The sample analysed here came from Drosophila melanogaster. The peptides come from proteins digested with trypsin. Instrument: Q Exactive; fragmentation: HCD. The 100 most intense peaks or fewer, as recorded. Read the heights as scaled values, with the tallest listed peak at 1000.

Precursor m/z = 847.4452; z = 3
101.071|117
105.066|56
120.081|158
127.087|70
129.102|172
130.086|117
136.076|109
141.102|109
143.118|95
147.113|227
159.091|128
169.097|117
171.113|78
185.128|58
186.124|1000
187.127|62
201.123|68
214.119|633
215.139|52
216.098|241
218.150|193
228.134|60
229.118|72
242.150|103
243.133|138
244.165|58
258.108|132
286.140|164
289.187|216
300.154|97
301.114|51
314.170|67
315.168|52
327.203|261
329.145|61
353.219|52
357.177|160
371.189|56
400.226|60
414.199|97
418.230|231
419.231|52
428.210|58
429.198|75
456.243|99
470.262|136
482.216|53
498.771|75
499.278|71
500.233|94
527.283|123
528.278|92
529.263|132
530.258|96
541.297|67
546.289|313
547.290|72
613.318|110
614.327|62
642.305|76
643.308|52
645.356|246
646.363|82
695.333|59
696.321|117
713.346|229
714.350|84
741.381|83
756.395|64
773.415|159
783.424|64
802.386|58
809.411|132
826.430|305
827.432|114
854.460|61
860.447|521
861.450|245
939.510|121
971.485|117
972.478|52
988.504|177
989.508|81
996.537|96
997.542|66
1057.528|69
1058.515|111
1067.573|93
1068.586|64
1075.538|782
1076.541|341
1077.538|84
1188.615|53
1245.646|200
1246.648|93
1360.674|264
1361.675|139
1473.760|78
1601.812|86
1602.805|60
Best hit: NVLEADALLGAIDGISQSQVQEAAK (prob. 99%)
Calculated monoisotopic mass: 2539.3130 Da; Mass error: +0.3 ppm; Intensity explained: 83%; Bond coverage: 23 of 24; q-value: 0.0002; Source protein: AT02348p (UQCR-C2, Q9VV75); Residues: 391-415; Neutral mass: 2539.314 Da
Assigned peaks:
147.113,y1 +K
218.150,y2 +A
289.187,y3 +A
418.230,y4 +E
546.289,y5 +Q
645.356,y6 +V
773.415,y7 +Q
860.447,y8 +S
988.504,y9 +Q
1075.538,y10 +S
1188.615,y11 +I
1245.646,y12 +G
1360.674,y13 +D
1473.760,y14 +I
1601.812,y16 +GA
214.119,b2 +NV
327.203,b3 +L
456.243,b4 +E
527.283,b5 +A
642.305,b6 +D
713.346,b7 +A
826.430,b8 +L
939.510,b9 +L
996.537,b10 +G
1067.573,b11 +A
129.102,y1-H2O
130.086,y1-NH3
201.123,y2-NH3
528.278,y5-H2O
529.263,y5-NH3
756.395,y7-NH3
971.485,y9-NH3
1057.528,y10-H2O
1058.515,y10-NH3
695.333,b7-H2O
696.321,b7-NH3
809.411,b8-NH3
186.124,a2
143.118,LG-CO internal
171.113,LG internal
185.128,AL internal
215.139,LE-CO internal
216.098,SQ internal
228.134,QV internal
229.118,ID internal
242.150,LGA internal
243.133,LE internal
258.108,QE internal
286.140,IDG internal
300.154,DAL internal
314.170,LEA internal
315.168,SQV internal
329.145,QEA internal
357.177,VQE internal
429.198,LEAD internal
101.071,Imm-Q
187.127,a2 13C
419.231,y4 13C
547.290,y5 13C
643.308,b6 13C
646.363,y6 13C
714.350,b7 13C
827.432,b8 13C
861.450,y8 13C
989.508,y9 13C
997.542,b10 13C
1076.541,y10 13C
1077.538,y10 13C2
1246.648,y12 13C
1361.675,y13 13C
1602.805,y16 13C